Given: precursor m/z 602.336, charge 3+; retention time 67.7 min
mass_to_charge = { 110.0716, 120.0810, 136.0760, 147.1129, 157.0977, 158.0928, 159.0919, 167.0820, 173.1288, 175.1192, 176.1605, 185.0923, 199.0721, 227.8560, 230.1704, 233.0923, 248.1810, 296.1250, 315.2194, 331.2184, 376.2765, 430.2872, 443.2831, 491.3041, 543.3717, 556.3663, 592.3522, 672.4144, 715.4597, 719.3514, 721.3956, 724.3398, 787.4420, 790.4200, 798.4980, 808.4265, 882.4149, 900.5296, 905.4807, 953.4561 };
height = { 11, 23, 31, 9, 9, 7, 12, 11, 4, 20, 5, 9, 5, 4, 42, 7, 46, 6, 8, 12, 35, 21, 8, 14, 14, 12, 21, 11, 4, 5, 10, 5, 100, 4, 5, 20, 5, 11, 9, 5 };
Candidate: (+229.16)-TVLEDLPSETDK(+229.16)
Confidence in the match: 99%
Molecular formula: C73[13C]8H135N15[15N]2O28
Matched intensity: 59%
Cleavages seen: 11 of 11
Organism: Drosophila melanogaster
Precursor neutral mass: 1803.986 Da
Stretches of unproven order: none
Identified fragments: 157.0977 [int(PS-CO)], 167.0820 [int(PS-H2O)], 185.0923 [int(PS)], 230.1704 [tag ion], 331.2184 [b1], 376.2765 [y1], 430.2872 [b2], 491.3041 [y2], 543.3717 [b3], 592.3522 [y3], 672.4144 [b4], 721.3956 [y4], 787.4420 [b5], 790.4200 [y5-H2O], 808.4265 [y5], 900.5296 [b6], 905.4807 [y6]

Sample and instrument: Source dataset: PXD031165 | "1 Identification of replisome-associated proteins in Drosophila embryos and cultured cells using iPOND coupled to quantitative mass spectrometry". The specimen is from Drosophila melanogaster. Sample conditions: extract: iPOND streptavidin pull-down of EdU-labelled nascent chromatin; multiplexed conditions: EdU pulse and thymidine chase replicates. Peptides were generated by digestion with trypsin. Precursor fragmentation: HCD.